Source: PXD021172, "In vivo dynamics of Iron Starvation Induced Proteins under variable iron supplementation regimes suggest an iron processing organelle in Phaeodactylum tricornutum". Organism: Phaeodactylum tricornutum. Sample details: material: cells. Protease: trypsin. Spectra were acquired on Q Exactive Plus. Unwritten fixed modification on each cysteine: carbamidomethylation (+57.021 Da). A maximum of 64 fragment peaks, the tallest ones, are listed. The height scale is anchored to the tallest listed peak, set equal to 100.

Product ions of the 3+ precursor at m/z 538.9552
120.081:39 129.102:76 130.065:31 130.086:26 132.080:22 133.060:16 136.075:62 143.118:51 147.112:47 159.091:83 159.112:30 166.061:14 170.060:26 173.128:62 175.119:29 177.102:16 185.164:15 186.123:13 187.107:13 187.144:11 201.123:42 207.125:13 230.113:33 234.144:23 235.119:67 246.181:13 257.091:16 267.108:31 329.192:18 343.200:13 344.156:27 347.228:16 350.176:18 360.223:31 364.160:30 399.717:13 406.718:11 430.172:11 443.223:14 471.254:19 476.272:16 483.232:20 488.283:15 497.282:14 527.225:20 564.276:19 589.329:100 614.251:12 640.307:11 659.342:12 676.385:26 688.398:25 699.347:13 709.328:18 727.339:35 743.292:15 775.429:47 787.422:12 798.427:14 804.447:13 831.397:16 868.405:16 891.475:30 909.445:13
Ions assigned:
m/z 147.112: y1 +K
m/z 246.181: y2 +V
m/z 360.223: y3 +N
m/z 488.283: y4 +Q
m/z 589.329: y5 +T
m/z 688.398: y6 +V
m/z 775.429: y7 +S
m/z 659.342: y11^2
m/z 201.123: b2 +IS
m/z 564.276: b5 +PHE
m/z 727.339: b6 +Y
m/z 129.102: y1-H2O
m/z 130.086: y1-NH3
m/z 343.200: y3-NH3
m/z 471.254: y4-NH3
m/z 709.328: b6-H2O
m/z 909.445: b8-H2O
m/z 173.128: a2
m/z 699.347: a6
m/z 344.156: int TQN
m/z 364.160: int PHE
m/z 430.172: int HEY
m/z 443.223: int VTQN
m/z 527.225: int PHEY
m/z 640.307: int PHEYL
m/z 136.075: immonium Y
Candidate: ISPHEYLSVTQNVK
Probability correct: 0.99
PTMs: none
Error: +1.5 ppm
Explained intensity: 48%
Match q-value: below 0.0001
Organism: Phaeodactylum tricornutum
Observed mass: 1613.844 Da
Order taken from the database: I1-S2, H4-E5